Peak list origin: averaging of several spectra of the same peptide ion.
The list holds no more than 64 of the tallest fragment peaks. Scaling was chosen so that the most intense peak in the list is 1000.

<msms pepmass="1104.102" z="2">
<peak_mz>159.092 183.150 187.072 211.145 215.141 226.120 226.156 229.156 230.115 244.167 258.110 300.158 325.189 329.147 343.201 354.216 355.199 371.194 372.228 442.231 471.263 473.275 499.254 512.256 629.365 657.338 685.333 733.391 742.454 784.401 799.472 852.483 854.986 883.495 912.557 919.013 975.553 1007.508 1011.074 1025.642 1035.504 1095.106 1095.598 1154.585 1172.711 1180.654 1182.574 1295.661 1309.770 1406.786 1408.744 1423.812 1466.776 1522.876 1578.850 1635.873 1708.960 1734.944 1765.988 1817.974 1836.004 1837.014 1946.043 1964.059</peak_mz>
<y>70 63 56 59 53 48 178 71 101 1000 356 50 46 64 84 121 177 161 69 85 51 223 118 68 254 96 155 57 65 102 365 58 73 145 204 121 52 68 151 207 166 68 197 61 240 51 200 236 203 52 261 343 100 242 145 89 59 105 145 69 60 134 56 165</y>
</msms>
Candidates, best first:
- ADALAGWVNHFLLGLGVTQPK (prob. 0.99)
Mods: none
Chemical formula: C103H159N27O27
Explained intensity: 94%
Labelled peaks: y2 at 244.167, y8 at 799.472, b3 at 258.110, y13 at 1423.812, b13 at 1408.744, y6 at 629.365, y14 at 1522.876, y11 at 1172.711, b12 at 1295.661, y4 at 473.275, y10 at 1025.642, y9 at 912.557, y12 at 1309.770, b11 at 1182.574, precursor-NH3++ at 1095.598, y2-H2O at 226.156, y3-NH3 at 355.199, b10 at 1035.504, b19 at 1964.059, b4 at 371.194, b7 at 685.333, y19++ at 1011.074, y16++ at 883.495, b15 at 1578.850, y16 at 1765.988, y17 at 1837.014, y17++ at 919.013, y3-H2O at 354.216, b6 at 499.254, b17 at 1734.944, b8 at 784.401, a3 at 230.115, a7 at 657.338, b16 at 1635.873, b5 at 442.231, a4 at 343.201, y15++ at 854.986, imm. W at 159.092, b18-H2O at 1817.974, y3 at 372.228, a10 at 1007.508, precursor-H2O++ at 1095.106, int. NHFL at 512.256, y7 at 742.454, a11 at 1154.585, b18 at 1836.004, y15 at 1708.960, b14++ at 733.391, b19-H2O at 1946.043, b2 at 187.072, y18++ at 975.553, y13-NH3 at 1406.786, a6 at 471.263, int. DAL at 300.158, int. QP at 226.120

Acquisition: The sample was sourced from Escherichia coli. Fragmentation used: HCD.